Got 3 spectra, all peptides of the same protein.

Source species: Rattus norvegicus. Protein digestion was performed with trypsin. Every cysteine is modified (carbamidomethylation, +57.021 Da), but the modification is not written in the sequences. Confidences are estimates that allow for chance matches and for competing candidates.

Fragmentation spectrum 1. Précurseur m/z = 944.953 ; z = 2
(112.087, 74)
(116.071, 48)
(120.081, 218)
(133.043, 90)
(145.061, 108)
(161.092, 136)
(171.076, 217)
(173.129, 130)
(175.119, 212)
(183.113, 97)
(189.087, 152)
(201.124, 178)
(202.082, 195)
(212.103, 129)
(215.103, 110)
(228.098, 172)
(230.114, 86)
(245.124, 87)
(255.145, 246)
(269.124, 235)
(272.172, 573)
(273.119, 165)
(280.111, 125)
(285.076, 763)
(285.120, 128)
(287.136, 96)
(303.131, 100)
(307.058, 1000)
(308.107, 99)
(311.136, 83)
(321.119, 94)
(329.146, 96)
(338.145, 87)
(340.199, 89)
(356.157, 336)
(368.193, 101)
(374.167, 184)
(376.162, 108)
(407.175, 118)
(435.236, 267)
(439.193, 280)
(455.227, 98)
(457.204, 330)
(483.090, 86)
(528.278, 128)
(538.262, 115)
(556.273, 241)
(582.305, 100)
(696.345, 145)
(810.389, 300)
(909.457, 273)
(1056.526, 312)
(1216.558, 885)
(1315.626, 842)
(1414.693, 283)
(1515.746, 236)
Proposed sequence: TSGGATVVCFVNNFYPR (very high, 99%)
Peak annotations:
mz,ion
112.087,imm. R-NH3
120.081,imm. F
133.043,imm. C(cam)
145.061,int. SG
161.092,a2
171.076,b2-H2O
173.129,int. TV-CO
175.119,y1
183.113,int. TV-H2O
189.087,b2
201.124,int. TV
202.082,int. SGG
212.103,int. GAT-H2O
228.098,b3-H2O
230.114,int. GAT
255.145,y2-NH3
272.172,y2
273.119,int. SGGA
280.111,int. CF-CO
285.120,b4-H2O
287.136,int. GGAT
303.131,b4
308.107,int. CF
356.157,b5-H2O
374.167,b5
376.162,int. NNF
407.175,int. VCF
435.236,y3
457.204,b6-H2O
556.273,b7-H2O
582.305,y4
696.345,y5
810.389,y6
909.457,y7
1056.526,y8
1216.558,y9
1315.626,y10
1414.693,y11
1515.746,y12

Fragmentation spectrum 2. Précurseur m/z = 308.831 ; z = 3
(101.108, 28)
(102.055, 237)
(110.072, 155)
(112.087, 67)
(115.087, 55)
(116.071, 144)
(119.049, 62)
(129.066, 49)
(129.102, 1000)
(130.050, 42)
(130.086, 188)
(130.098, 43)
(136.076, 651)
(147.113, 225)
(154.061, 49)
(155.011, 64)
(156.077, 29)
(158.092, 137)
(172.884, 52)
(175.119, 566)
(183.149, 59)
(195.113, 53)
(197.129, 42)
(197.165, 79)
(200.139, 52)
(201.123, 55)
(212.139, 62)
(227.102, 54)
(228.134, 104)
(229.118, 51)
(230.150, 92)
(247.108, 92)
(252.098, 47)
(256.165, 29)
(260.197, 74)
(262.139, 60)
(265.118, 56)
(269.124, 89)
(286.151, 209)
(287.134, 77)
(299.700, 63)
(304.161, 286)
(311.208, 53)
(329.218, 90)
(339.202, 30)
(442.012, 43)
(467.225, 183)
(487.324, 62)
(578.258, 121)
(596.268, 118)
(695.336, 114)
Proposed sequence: TKVEYER (very high, 98%)
Peak annotations:
mz,ion
101.108,imm. K
102.055,imm. E
112.087,imm. R-NH3
136.076,imm. Y
158.092,y1-NH3
175.119,y1
201.123,int. VE-CO
212.139,b2-H2O
229.118,int. VE
230.150,b2
286.151,y2-H2O
287.134,y2-NH3
304.161,y2
311.208,b3-H2O
329.218,b3
467.225,y3
578.258,y4-H2O
596.268,y4
695.336,y5

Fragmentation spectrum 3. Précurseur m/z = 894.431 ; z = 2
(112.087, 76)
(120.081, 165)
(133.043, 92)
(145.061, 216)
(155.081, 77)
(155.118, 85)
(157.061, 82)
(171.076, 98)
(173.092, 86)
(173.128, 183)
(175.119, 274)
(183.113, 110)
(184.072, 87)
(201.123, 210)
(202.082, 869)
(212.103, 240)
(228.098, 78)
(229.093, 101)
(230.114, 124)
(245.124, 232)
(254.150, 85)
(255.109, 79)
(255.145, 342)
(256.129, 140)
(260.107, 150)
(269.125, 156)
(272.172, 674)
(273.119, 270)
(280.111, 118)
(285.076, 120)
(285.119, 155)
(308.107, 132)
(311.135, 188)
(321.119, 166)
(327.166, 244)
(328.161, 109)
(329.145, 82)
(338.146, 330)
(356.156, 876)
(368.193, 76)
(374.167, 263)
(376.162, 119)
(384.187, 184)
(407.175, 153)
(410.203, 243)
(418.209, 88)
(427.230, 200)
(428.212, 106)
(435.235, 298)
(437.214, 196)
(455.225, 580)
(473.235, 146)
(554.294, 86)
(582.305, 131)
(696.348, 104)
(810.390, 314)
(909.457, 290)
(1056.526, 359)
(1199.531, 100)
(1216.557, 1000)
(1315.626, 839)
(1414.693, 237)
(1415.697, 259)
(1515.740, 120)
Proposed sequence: SGGATVVCFVNNFYPR (very high, 99%)
Peak annotations:
mz,ion
112.087,imm. R-NH3
120.081,imm. F
133.043,imm. C(cam)
145.061,b2
155.081,int. AT-H2O
173.092,int. AT
173.128,int. TV-CO
175.119,y1
183.113,int. TV-H2O
184.072,b3-H2O
201.123,int. TV
202.082,b3
212.103,int. GAT-H2O
229.093,int. NN
230.114,int. GAT
245.124,a4
255.109,b4-H2O
255.145,y2-NH3
260.107,int. VC
272.172,y2
273.119,b4
280.111,int. CF-CO
308.107,int. CF
328.161,int. VNN
356.156,b5-H2O
374.167,b5
376.162,int. NNF
407.175,int. VCF
418.209,y3-NH3
435.235,y3
455.225,b6-H2O
473.235,b6
554.294,b7-H2O
582.305,y4
696.348,y5
810.390,y6
909.457,y7
1056.526,y8
1199.531,y9-NH3
1216.557,y9
1315.626,y10
1414.693,y11
1415.697,y11+i
1515.740,y12

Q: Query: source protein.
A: Ig kappa chain C region, A allele (P01836).

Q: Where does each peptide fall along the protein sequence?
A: TSGGATVVCFVNNFYPR (18-34), SGGATVVCFVNNFYPR (19-34), TKVEYER (74-80).

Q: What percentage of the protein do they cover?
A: In residues: 24 of 106, or 23%.